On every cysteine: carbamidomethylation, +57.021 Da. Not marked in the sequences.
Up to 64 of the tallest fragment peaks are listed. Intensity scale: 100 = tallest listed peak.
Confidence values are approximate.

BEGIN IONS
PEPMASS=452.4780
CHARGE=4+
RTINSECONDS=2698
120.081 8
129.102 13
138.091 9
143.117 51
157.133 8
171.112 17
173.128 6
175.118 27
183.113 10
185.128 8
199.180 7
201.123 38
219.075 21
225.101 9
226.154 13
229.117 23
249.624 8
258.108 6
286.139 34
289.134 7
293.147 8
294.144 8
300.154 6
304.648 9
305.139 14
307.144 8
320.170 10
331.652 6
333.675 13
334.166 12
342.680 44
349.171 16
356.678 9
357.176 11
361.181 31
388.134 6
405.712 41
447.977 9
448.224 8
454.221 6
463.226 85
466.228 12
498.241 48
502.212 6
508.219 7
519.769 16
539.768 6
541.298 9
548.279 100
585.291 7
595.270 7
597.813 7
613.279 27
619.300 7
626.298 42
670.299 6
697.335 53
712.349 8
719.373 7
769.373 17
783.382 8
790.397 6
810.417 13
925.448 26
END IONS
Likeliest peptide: PKEEEVGLDLAQHGER [near certain, 99%]
PTMs: none | Molecular formula: C76H123N23O28 | Calculated mass: 1805.8908 Da | Mass error: -4.4 ppm | Matched intensity: 76% | Bond coverage: 11 of 15 | Protein: Ammonium transporter (amt1, A0A060HFT5) | Location: 482-497 | Taxon: Nitrososphaera viennensis
Peak identities:
  175.118 y1
  361.181 y3
  498.241 y4
  249.624 y4^2+
  626.298 y5
  697.335 y6
  349.171 y6^2+
  810.417 y7
  405.712 y7^2+
  925.448 y8
  463.226 y8^2+
  519.769 y9^2+
  548.279 y10^2+
  597.813 y11^2+
  226.154 b2
  613.279 b5
  307.144 b5^2+
  712.349 b6
  356.678 b6^2+
  769.373 b7
  304.648 y5-H2O^2+
  305.139 y5-NH3^2+
  454.221 y8-H2O^2+
  539.768 y10-NH3^2+
  466.228 b4-H2O
  595.270 b5-H2O
  447.977 prec-H2O^4+
  448.224 prec-NH3^4+
  143.117 GL-CO internal
  157.133 LA-CO internal
  171.112 GL internal
  185.128 LA internal
  201.123 EV-CO internal
  229.117 EV internal
  286.139 EVG internal
  300.154 DLA internal
  388.134 EEE internal

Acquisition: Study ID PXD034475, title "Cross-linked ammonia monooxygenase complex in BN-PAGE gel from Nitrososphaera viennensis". Taxonomy: Nitrososphaera viennensis EN76. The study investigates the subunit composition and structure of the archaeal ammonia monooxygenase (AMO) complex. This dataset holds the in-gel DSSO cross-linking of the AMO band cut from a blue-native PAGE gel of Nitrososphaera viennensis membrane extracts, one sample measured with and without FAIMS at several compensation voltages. Membranes from ultracentrifugation, DDM extraction, BN-PAGE; AMO band cut and cross-linked in-gel with DSSO, trypsin digestion; nano-LC (UltiMate 3000 RSLC) on Q Exactive HF-X, with or without FAIMS at CV -40/-55/-70 V. Sample details: strain: EN76; material: membrane protein complex (ammonia monooxygenase band); treatment: DSSO cross-linking; medium: freshwater medium with ammonium chloride and pyruvate, continuous culture; extract: DDM membrane extract, BN-PAGE band 7. Digest: trypsin. Fragmented by HCD.